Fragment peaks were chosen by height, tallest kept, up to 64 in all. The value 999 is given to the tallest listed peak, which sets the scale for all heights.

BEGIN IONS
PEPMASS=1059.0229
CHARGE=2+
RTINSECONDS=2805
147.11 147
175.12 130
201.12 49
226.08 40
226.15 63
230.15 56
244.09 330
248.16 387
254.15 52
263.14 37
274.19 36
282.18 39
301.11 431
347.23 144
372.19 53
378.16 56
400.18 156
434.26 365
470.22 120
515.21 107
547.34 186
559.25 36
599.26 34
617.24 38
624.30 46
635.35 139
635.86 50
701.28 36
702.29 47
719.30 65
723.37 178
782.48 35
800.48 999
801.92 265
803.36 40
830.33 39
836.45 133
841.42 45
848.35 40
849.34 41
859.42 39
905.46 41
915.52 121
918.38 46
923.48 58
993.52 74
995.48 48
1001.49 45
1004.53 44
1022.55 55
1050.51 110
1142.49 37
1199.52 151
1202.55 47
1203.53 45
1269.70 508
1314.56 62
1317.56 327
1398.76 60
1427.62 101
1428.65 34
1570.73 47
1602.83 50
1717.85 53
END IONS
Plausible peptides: {"DQGVDGFEPKEDPGVISVTK": "99%"}
Formula: C92H145N23O34
Precursor error: -0.6 ppm
Share of listed intensity explained: 76%
Cleavages seen: 13 of 19
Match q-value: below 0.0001
Protein match: Transaldolase (PTTT1_LOCUS7228, A0A8J9X1Q8)
Residues: 115-134
Order taken from the database: D1-Q2, G6-F7, P9-E11, P13-V15
Annotated peaks:
mz,ion
147.11,y1
201.12,internal IS
226.08,b2-H2O
226.15,internal PK
230.15,y2-H2O
244.09,b2
248.16,y2
254.15,internal PGV
301.11,b3
347.23,y3
372.19,a4
400.18,b4
434.26,y4
470.22,internal PKED
515.21,b5
547.34,y5
624.30,internal PKEDPG
635.35,y12²⁺
701.28,b7-H2O
719.30,b7
782.48,y8-H2O
800.48,y8
801.92,y15²⁺
830.33,b8-H2O
848.35,b8
859.42,y16²⁺
915.52,y9
1050.51,p-NH3²⁺
1202.55,b11
1269.70,y12
1317.56,b12
1398.76,y13
1602.83,y15
1717.85,y16

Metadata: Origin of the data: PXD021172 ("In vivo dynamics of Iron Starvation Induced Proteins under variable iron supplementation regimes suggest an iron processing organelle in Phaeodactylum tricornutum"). The biological material was derived from Phaeodactylum tricornutum. Sample details: material: cells. The peptides come from proteins digested with trypsin. What were the spectra measured on? Q Exactive Plus.